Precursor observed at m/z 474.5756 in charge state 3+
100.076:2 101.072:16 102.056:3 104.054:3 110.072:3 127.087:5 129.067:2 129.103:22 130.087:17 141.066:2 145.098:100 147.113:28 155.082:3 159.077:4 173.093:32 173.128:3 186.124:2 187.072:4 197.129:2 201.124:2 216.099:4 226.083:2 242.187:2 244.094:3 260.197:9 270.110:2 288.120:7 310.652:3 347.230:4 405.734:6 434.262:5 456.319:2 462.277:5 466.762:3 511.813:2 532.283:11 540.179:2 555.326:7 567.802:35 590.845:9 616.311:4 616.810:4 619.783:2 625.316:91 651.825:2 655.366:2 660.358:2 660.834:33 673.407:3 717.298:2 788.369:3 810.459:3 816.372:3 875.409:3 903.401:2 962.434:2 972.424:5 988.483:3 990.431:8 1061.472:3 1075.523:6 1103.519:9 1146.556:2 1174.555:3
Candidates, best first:
- TADAMNREVSSLK [high, 99%]
PTMs: none
Precursor error: +4.9 ppm
Order not shown by the fragments: N6-V9
Matched peaks:
- 145.10: a2
- 625.32: y11^2+
- 567.80: y10^2+
- 660.83: y12^2+
- 173.09: b2
- 147.11: y1
- 129.10: y1-H2O
- 130.09: y1-NH3
- 532.28: y9^2+
- 260.20: y2
- 288.12: b3
- 434.26: y4
- 159.08: internal-AD-CO
- 187.07: internal-AD
- 616.81: y11-H2O^2+ 13C
- 616.31: y11-H2O^2+
- 347.23: y3
- 104.05: imm M
- 466.76: y8^2+
- 102.06: imm E
- 173.13: internal-SL-CO
- 155.08: b2-H2O
- 651.83: y12-H2O^2+
- 201.12: internal-SL
- 270.11: b3-H2O
- 242.19: y2-H2O

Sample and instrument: Sample from Homo sapiens. The sample: strain: HUVEC; material: endothelial cell lysate immunoprecipitate; treatment: VEGF; time: 10 min; extract: control IP (mouse IgG); method: nanoLC-MS/MS Q Exactive, label-free DDA. The method of fragmentation was HCD.